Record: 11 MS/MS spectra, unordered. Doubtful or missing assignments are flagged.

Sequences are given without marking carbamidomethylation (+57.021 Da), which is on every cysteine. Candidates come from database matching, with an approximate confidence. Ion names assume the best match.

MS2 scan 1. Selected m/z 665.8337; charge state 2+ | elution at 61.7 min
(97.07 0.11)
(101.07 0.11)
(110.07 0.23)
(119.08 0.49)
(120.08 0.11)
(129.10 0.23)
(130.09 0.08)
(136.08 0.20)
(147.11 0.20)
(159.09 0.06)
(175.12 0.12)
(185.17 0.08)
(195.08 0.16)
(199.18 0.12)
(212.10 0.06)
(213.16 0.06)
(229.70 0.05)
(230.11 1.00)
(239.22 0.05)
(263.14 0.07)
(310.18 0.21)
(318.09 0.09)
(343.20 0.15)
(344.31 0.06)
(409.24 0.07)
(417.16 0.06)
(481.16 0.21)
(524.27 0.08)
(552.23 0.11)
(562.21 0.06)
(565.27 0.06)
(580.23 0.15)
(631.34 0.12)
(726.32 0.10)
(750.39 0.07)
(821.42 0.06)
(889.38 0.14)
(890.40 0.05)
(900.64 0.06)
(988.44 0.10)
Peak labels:
147.11  y1 +K
310.18  y2 +Y
409.24  y3 +V
524.27  y4 +D
726.32  y6 +SD
889.38  y7 +Y
988.44  y8 +V
230.11  b2 +TQ
343.20  b3 +I
129.10  y1-18
130.09  y1-17
212.10  b2-18
185.17  int. IV-28
213.16  int. IV
263.14  int. VY
318.09  int. SDD
417.16  int. SDDV
481.16  int. YSDD
101.07  Imm-Q
136.08  Imm-Y
Plausible peptides:
1. TQIVYSDDVYK - 99%

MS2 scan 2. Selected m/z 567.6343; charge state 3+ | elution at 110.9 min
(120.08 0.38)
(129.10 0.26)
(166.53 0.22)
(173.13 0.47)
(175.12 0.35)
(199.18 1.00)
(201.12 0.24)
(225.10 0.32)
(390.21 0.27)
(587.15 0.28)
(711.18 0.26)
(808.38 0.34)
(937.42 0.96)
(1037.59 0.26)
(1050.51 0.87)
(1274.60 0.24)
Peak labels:
175.12  y1 +R
390.21  y3 +TN
808.38  y6 +MTW
937.42  y7 +E
1050.51  y8 +L
1274.60  y10 +SH
199.18  a2
173.13  int. IS-28
201.12  int. IS
225.10  int. SH
Plausible peptides:
1. IISLSHLEMTWTNR - 90%

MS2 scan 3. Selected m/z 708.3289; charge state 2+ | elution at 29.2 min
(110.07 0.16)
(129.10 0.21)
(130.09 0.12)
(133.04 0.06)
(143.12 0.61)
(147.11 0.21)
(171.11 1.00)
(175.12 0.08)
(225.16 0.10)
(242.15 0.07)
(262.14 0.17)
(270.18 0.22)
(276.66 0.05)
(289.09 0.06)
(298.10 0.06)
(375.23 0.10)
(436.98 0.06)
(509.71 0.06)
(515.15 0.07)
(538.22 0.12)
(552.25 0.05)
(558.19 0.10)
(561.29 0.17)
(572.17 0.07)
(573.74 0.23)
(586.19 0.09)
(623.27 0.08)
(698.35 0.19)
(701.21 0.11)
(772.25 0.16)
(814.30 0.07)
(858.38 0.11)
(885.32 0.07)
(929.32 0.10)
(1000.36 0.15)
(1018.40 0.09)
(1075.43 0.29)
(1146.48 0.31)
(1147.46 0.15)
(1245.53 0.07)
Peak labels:
147.11  y1 +K
262.14  y2 +D
375.23  y3 +L
561.29  y5 +GE
698.35  y6 +H
858.38  y7 +C
1018.40  y8 +C
509.71  y8^2
1075.43  y9 +G
538.22  y9^2
1146.48  y10 +A
573.74  y10^2
1245.53  y11 +V
623.27  y11^2
171.11  b2 +VA
270.18  b3 +V
129.10  y1-18
130.09  y1-17
143.12  a2
242.15  int. AVA
289.09  int. AGC
298.10  int. CH
515.15  int. GCCH
110.07  Imm-H
133.04  Imm-C(cam)
Plausible peptides:
1. VAVAGCCHGELDK - 99%

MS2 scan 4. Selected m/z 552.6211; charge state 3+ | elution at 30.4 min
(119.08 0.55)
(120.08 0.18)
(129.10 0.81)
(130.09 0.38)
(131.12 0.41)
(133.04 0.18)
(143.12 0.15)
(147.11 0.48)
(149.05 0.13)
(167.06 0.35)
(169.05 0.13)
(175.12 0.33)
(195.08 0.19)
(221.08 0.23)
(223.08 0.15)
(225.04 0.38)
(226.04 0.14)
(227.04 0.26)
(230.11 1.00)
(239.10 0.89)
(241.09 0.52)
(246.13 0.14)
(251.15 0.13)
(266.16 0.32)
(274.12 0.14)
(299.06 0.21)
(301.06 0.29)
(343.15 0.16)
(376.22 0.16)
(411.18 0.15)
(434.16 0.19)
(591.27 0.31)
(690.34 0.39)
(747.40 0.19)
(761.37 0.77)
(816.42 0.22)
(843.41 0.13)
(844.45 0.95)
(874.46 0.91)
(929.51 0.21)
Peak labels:
147.11  y1 +K
376.22  y4 +TGA
747.40  y9
844.45  y10 +P
274.12  b2 +LC
434.16  b3 +C
129.10  y1-18
130.09  y1-17
246.13  a2
133.04  Imm-C(cam)
Plausible peptides:
1. LCCLHKPGGSGLTGAK - 90%

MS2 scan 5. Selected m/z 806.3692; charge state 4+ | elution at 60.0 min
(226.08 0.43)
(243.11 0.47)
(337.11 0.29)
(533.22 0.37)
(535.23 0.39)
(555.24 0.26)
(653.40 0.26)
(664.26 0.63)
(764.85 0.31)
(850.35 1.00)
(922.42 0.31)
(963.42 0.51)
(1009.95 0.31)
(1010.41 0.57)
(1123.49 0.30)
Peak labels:
764.85  y14^2
922.42  y17^2 +SLD
533.22  b5
664.26  b6 +M
850.35  b7 +W
963.42  b8 +I
555.24  y5-17
243.11  int. NQ
Plausible peptides:
1. KSDSDMWINQSSSLDSSTSSQEHLNHSSK - 60%
2. something else - 40%

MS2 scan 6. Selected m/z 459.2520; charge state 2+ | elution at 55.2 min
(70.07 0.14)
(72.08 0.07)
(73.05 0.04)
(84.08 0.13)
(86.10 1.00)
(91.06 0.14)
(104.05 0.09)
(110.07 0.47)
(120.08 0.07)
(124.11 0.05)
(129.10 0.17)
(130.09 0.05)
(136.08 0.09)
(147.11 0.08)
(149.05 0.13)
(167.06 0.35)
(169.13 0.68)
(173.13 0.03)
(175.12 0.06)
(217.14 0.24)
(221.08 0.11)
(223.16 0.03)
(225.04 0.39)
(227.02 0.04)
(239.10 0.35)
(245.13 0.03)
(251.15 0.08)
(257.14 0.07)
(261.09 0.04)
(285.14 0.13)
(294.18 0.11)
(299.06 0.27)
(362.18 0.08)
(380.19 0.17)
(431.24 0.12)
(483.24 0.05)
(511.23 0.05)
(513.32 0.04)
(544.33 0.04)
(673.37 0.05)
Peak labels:
147.11  y1 +K
294.18  y2 +F
431.24  y3 +H
544.33  y4 +L
673.37  y5 +E
245.13  b2 +LM
129.10  y1-18
130.09  y1-17
217.14  a2
362.18  int. ELH-18
380.19  int. ELH
511.23  int. MELH
84.08  Imm-K-17
86.10  Imm-L/I
104.05  Imm-M
110.07  Imm-H
120.08  Imm-F
Plausible peptides:
1. LMELHFK - 99%

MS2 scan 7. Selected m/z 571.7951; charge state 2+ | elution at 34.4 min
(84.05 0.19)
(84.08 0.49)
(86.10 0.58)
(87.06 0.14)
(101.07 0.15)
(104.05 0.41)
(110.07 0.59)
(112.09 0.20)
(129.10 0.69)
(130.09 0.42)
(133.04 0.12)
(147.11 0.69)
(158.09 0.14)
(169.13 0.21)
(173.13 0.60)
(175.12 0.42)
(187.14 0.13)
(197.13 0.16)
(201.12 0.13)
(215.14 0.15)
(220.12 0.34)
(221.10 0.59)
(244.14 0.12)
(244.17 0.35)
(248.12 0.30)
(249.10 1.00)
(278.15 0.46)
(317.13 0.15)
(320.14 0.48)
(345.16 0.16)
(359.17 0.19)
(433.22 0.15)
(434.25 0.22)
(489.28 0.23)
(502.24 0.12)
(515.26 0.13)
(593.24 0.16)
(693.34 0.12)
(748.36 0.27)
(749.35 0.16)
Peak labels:
147.11  y1 +K
278.15  y2 +M
434.25  y4 +GV
693.34  y6 +CV
433.22  b8^2
129.10  y1-18
130.09  y1-17
248.12  b2-18
249.10  b2-17
320.14  b3-17
748.36  b7-18
749.35  b7-17
101.07  a1
317.13  int. CVG
345.16  int. ALC
84.05  Imm-Q-17
84.08  Imm-K-17
86.10  Imm-L/I
104.05  Imm-M
110.07  Imm-H
133.04  Imm-C(cam)
Plausible peptides:
1. QHALCVGVMK - 90%

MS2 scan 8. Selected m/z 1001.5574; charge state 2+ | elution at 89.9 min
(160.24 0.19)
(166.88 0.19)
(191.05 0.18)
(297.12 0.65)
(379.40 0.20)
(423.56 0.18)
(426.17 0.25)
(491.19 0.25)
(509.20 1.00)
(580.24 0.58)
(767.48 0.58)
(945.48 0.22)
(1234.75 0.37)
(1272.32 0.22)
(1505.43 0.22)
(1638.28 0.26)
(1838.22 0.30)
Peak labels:
767.48  y7
1234.75  y12
297.12  b3 +[Gln->pyro-Glu]-QGQ
426.17  b4 +E
509.20  b5-18
580.24  b6-18
Plausible peptides:
1. [Gln->pyro-Glu]-QGQETAVAPSLVAPALNKPK - 60%
2. something else - 40%

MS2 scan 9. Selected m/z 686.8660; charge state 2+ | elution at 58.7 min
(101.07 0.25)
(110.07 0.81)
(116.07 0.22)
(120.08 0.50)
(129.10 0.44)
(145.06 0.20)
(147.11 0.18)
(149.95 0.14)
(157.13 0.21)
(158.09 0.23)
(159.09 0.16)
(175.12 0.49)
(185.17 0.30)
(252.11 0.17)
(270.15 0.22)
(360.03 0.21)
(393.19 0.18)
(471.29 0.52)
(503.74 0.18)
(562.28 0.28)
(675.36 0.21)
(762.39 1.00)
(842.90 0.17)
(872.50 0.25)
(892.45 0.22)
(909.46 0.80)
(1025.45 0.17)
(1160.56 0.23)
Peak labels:
175.12  y1 +R
562.28  y4 +MQQ
675.36  y5 +I
762.39  y6 +S
909.46  y7 +F
1160.56  y9 +NH
158.09  y1-17
185.17  a2
252.11  int. NH
101.07  Imm-Q
110.07  Imm-H
120.08  Imm-F
Plausible peptides:
1. VLNHFSIMQQR - 99%

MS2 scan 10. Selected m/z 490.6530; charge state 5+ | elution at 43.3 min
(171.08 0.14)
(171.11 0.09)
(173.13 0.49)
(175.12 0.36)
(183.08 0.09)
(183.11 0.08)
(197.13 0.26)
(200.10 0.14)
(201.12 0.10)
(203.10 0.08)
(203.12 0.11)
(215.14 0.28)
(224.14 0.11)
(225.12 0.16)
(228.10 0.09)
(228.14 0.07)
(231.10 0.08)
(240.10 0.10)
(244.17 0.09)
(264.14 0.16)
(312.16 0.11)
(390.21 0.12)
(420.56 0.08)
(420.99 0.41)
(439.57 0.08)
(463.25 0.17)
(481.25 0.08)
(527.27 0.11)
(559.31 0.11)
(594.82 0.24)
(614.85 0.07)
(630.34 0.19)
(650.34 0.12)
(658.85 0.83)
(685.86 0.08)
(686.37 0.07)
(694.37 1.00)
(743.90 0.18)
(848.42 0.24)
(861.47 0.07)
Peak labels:
175.12  y1 +R
390.21  y3 +SQ
527.27  y4 +H
264.14  y4^2
848.42  y7 +PSH
559.31  y9^2 +LR
594.82  y10^2 +A
630.34  y11^2 +A
420.56  y11^3
658.85  y12^2 +G
439.57  y12^3
694.37  y13^2 +A
463.25  y13^3
743.90  y14^2 +V
650.34  y12-17^2
685.86  y13-17^2
225.12  b2-18
312.16  b3-18
215.14  a2
171.11  int. VA
173.13  int. LS-28
183.11  int. LS-18
200.10  int. AGA
201.12  int. LS
203.10  int. TE-28
228.14  int. VAG
231.10  int. TE
Plausible peptides:
1. ELSSTEAGSTVAGAALRPSHHSQR - 90%

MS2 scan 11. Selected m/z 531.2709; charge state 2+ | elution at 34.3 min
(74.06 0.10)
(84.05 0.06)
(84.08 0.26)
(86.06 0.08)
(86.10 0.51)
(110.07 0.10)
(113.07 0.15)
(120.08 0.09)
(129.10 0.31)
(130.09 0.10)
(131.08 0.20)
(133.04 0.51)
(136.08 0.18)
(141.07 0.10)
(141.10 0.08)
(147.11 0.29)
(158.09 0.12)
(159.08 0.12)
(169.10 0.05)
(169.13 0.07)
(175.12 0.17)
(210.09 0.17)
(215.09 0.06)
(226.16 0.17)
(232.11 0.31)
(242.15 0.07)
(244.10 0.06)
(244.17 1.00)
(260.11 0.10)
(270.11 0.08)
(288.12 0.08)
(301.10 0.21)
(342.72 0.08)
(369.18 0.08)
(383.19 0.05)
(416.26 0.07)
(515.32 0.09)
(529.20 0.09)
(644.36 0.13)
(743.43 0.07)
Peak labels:
147.11  y1 +K
244.17  y2 +P
515.32  y5 +GTI
644.36  y6 +E
743.43  y7 +V
159.08  b2 +GT
129.10  y1-18
130.09  y1-17
226.16  y2-18
141.07  b2-18
301.10  b3-18
529.20  b5-18
131.08  a2
232.11  int. CV-28
260.11  int. CV
270.11  int. EGT-18
288.12  int. EGT
74.06  Imm-T
84.05  Imm-E-18
84.08  Imm-K-17
86.10  Imm-L/I
133.04  Imm-C(cam)
Plausible peptides:
1. GTCVEGTIPK - 99%

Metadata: Sample from Homo sapiens. Digestion: trypsin. Acquired on Q Exactive with HCD.